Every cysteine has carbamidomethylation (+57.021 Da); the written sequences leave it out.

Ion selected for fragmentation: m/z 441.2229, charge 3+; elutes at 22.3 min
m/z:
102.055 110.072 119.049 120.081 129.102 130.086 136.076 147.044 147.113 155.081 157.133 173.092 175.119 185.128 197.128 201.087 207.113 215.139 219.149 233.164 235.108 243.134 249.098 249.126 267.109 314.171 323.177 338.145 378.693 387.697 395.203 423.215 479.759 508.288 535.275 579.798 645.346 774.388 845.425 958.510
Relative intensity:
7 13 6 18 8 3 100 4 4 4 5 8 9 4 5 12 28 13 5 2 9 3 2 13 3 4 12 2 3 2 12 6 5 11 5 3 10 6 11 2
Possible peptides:
1. YAEIAEHLGYR: almost certain
Modifications: none
Elemental formula: C60H88N16O18
Calculated monoisotopic mass: 1320.6463 Da
Precursor error: +0.5 ppm
Share of listed intensity explained: 81%
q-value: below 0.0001
Source protein: Aldehyde-alcohol dehydrogenase (adhE, B6ENP6)
Observed mass: 1320.647 Da
Fragment matches: E immonium = 102.06 | H immonium = 110.07 | Y immonium = 136.08 | IA-CO internal = 157.13 | AE-CO internal = 173.09 | y1 = 175.12 | IA internal = 185.13 | AE internal = 201.09 | a2 = 207.11 | EI-CO internal = 215.14 | b2 = 235.11 | EI internal = 243.13 | EH-H2O internal = 249.10 | EH internal = 267.11 | AEI internal = 314.17 | y5(2+) = 323.18 | AEH internal = 338.15 | y6-H2O(2+) = 378.69 | y6(2+) = 387.70 | y3 = 395.20 | y7(2+) = 423.22 | y8(2+) = 479.76 | y4 = 508.29 | y9-H2O(2+) = 535.28 | y10(2+) = 579.80 | y5 = 645.35 | y6 = 774.39 | y7 = 845.43 | y8 = 958.51

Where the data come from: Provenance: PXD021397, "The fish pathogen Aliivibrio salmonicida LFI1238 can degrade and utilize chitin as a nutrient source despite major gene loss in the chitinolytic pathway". Sample: Aliivibrio salmonicida LFI1238. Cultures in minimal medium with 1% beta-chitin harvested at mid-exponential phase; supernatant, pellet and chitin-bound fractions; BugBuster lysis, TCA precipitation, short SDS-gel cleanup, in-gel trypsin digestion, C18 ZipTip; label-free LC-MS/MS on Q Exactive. The enzyme used for digestion was trypsin. Instrument: Q Exactive, HCD.